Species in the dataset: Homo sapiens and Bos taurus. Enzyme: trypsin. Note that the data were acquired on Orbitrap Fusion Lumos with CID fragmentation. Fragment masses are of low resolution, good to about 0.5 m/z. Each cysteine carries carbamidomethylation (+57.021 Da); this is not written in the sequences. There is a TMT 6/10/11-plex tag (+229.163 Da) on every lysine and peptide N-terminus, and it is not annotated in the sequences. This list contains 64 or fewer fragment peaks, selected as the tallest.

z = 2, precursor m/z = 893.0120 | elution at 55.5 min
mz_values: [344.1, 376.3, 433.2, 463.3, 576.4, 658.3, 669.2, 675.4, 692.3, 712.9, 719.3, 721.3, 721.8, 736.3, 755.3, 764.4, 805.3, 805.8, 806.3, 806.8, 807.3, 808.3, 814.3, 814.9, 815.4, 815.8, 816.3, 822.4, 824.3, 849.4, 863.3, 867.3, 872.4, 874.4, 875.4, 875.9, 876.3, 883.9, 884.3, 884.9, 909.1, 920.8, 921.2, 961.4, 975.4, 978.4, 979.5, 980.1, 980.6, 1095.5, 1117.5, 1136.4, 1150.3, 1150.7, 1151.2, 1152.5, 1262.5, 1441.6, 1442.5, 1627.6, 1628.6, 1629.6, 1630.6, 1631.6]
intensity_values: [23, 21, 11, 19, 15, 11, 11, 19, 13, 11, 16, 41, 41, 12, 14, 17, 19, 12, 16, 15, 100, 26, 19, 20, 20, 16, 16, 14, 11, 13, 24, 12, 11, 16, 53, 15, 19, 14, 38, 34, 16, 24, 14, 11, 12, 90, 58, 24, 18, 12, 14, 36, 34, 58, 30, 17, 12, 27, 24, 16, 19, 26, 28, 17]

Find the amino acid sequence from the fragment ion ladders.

The precursor, m/z 893.0120 with charge state 2+, has neutral mass 1784.009 Da.

y series, read from the C-terminus, starting from water plus a proton (19.018):
y1 376.3: +357.3 = K(+229.16)
y2 463.3: +87.0 = S
y3 576.4: +113.1 = L/I
y4 675.4: +99.0 = V
y5 822.4: +147.0 = F
y6 978.4: +156.0 = R
y? 1441.6: +463.2 = a gap (residues unknown)
From: last y ion; to: whole peptide (MH+); difference: 343.4 = N with the terminal +229.16

Take a proton (1.007) as the start and read the b series from the N-terminus:
b1 344.1: +343.1 = N with the terminal +229.16
b? 692.3: +348.2 = a gap (residues unknown)
b? 807.3: +115.0 = D

Sequence with mass gaps: N{348.2}DRFVLSK. Any L could be I.

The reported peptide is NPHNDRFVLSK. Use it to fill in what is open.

348.2 Da is PHN, whose residues add up to 348.155.
The whole peptide comes to 1784.010 Da, against 1784.009 measured.

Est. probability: 0.99
Fragment matches:
b1: 344.1
y1: 376.3
y2: 463.3
y3: 576.4
y4-NH3: 658.3
y4: 675.4
b4: 692.3
y10++: 721.3
y5-NH3: 805.3
b5: 807.3
b5 isotope: 808.3
y5: 822.4
precursor-H2O++: 884.3
precursor-NH3++: 884.9
y6-NH3: 961.4
y6: 978.4
y6 isotope: 979.5
y10: 1441.6
y10 isotope: 1442.5